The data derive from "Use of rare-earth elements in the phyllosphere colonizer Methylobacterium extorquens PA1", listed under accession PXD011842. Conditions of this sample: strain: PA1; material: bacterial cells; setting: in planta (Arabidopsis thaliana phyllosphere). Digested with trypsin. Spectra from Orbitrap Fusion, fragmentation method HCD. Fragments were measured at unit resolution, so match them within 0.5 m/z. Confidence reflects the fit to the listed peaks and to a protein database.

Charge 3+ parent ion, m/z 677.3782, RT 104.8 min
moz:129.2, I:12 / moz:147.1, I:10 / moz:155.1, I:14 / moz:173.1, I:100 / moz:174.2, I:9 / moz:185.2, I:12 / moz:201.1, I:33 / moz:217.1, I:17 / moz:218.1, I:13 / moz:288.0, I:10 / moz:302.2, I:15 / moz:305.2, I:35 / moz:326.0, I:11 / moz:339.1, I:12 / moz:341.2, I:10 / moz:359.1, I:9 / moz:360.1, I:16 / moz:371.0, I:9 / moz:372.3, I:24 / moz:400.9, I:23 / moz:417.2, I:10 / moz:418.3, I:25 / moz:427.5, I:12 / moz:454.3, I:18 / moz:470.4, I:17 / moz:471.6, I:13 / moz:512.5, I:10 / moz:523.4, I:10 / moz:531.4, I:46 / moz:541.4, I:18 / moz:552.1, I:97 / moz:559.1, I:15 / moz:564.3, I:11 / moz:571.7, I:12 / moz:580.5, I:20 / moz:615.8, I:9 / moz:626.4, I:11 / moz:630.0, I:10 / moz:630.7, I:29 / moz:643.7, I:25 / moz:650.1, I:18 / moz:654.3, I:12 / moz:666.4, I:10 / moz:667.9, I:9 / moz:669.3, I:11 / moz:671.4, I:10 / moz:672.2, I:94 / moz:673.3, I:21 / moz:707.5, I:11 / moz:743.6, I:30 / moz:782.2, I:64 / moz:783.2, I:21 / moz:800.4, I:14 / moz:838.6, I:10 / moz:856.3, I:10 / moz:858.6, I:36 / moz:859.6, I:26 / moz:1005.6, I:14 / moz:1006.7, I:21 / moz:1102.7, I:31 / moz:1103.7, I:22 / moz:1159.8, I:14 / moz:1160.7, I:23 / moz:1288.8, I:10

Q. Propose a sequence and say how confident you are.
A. TVTADALAGAGPFDLVLLSAK
Confidence: 99%

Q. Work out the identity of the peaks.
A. 147.1 -> y1+, 173.1 -> a2+, 201.1 -> b2+, 302.2 -> b3+, 305.2 -> y3+, 372.3 -> y7++ or b8++, 418.3 -> y4+, 470.4 -> b5-H2O+, 531.4 -> y5+, 541.4 -> b6-H2O+, 552.1 -> y10++, 580.5 -> y11++, 615.8 -> y12++, 654.3 -> b7-H2O+, 743.6 -> y7+, 800.4 -> b9+, 858.6 -> y8+, 1005.6 -> y9+, 1102.7 -> y10+, 1103.7 -> y10+ iso1, 1159.8 -> y11+